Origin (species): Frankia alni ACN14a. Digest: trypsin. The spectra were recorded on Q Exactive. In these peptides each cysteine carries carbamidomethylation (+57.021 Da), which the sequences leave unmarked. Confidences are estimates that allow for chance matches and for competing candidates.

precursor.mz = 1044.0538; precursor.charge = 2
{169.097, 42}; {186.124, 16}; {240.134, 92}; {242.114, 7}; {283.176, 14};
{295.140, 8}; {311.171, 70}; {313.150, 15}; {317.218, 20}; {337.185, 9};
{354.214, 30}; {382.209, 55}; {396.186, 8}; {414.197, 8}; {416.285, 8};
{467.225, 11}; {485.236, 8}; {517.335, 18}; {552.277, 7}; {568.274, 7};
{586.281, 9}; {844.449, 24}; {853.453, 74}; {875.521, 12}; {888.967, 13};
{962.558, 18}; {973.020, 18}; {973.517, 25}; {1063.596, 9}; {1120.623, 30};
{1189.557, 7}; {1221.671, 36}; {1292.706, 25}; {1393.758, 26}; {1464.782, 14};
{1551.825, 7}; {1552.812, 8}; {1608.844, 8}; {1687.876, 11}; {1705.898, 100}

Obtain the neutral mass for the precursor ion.
With 1.00728 as the proton mass, (m/z − 1.00728) × 2 = 2086.093 Da.

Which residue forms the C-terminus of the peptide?
Lysine, written K.

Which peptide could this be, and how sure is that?
AAPAAPGSATATGTSGSTITVGIK
P(correct): 99%
Also possible: -

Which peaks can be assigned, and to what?
ion	m/z
internal-AP	169.097
b3	240.134
internal-PGS	242.114
a4	283.176
b4	311.171
internal-APGS	313.150
y3	317.218
internal-PAAP	337.185
a5	354.214
b5	382.209
internal-PGSAT	414.197
y4	416.285
internal-PGSATA	485.236
y5	517.335
y19-H2O^2+	844.449
y19^2+	853.453
y9	875.521
y20^2+	888.967
y10	962.558
y22^2+	973.020
y22^2+ iso1	973.517
y11	1063.596
y12	1120.623
y13	1221.671
y14	1292.706
y15	1393.758
y16	1464.782
y17	1551.825
y18	1608.844
y19-H2O	1687.876
y19	1705.898

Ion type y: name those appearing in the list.
y3, y4, y5, y9, y10, y11, y12, y13, y14, y15, y16, y17, y18, y19, y20 and y22.

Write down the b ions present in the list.
b3, b4 and b5.

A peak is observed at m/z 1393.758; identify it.
m/z: 1393.758 | Ion: y15 | Description: the last 15 residues (TATGTSGSTITVGIK), charge 1+